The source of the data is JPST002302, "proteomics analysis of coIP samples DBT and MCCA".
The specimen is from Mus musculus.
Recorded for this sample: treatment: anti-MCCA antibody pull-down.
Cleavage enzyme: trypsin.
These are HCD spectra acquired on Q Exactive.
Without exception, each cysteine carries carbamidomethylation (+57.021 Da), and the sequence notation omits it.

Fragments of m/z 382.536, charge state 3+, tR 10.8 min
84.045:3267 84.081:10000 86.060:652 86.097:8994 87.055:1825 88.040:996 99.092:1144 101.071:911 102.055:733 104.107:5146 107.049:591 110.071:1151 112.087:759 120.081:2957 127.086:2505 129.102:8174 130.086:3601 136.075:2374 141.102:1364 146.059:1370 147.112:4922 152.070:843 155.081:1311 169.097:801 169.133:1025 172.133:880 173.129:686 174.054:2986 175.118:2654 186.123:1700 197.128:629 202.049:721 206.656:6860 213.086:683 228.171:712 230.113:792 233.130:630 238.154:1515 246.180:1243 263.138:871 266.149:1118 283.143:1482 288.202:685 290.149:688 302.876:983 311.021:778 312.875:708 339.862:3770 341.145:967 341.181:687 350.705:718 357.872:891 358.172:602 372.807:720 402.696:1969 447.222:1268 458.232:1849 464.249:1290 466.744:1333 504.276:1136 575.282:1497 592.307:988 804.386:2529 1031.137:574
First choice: NVKPDQW[Dioxidation]VK, 90%
Molecular formula: C51H80N14O16
Calculated mass: 1144.5877 Da
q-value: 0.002
Organism: Mus musculus
Neutral mass: 1144.586 Da
Fragment annotation: 84.045: imm. Q-NH3, 84.081: imm. K-NH3, 87.055: a1, 88.040: imm. D, 101.071: imm. Q, 129.102: y1-H2O, 130.086: y1-NH3, 147.112: y1, 186.123: a2, 228.171: y2-H2O, 246.180: y2, 341.145: int. PDQ, 341.181: int. KPD, 402.696: y6²⁺, 447.222: y3-NH3, 458.232: y7-NH3²⁺, 464.249: y3, 466.744: y7²⁺, 575.282: y4-NH3, 592.307: y4, 804.386: y6